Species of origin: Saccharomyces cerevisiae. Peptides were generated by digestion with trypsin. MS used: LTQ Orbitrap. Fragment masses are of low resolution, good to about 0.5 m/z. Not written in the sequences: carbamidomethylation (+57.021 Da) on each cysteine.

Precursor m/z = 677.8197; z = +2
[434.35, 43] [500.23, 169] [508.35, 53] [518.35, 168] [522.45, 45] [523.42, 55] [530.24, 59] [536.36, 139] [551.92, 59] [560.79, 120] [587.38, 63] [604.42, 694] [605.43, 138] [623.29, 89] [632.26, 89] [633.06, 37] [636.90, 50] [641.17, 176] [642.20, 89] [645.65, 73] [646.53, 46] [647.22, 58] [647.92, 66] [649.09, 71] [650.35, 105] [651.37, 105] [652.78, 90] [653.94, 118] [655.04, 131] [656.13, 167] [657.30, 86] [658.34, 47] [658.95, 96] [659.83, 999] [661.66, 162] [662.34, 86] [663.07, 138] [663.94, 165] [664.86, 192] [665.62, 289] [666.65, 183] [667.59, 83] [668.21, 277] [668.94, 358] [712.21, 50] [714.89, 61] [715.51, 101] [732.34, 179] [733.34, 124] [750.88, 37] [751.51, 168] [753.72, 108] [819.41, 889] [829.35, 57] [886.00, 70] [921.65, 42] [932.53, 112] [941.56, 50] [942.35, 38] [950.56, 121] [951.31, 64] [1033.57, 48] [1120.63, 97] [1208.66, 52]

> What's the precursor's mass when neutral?
1353.625 Da, from (m/z − 1.00728) × 2.

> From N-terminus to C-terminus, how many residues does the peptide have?
12 residues.

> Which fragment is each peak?
y5	604.42
y6 +Q	732.34
y7 +S	819.41
y8 +I	932.53
y9 +T	1033.57
y10 +S	1120.63
y10^2	560.79
b5	536.36
b6 +S	623.29
b7 +Q	751.51
b11	1208.66
y5-17	587.38
b5-18	518.35
a5	508.35
parent-18^2	668.94
y5 iso1	605.43

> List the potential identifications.
1. SFSTISQPCAEK, 99%

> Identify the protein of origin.
Nucleolar pre-ribosomal-associated protein 2 (URB2, P47108), residues 908 to 919.

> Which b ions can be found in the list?
b5, b6, b7 and b11.

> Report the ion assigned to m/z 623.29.
The signal at m/z 623.29 is annotated b6: the first 6 residues (SFSTIS), charge 1+.

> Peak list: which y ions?
y5, y6, y7, y8, y9 and y10.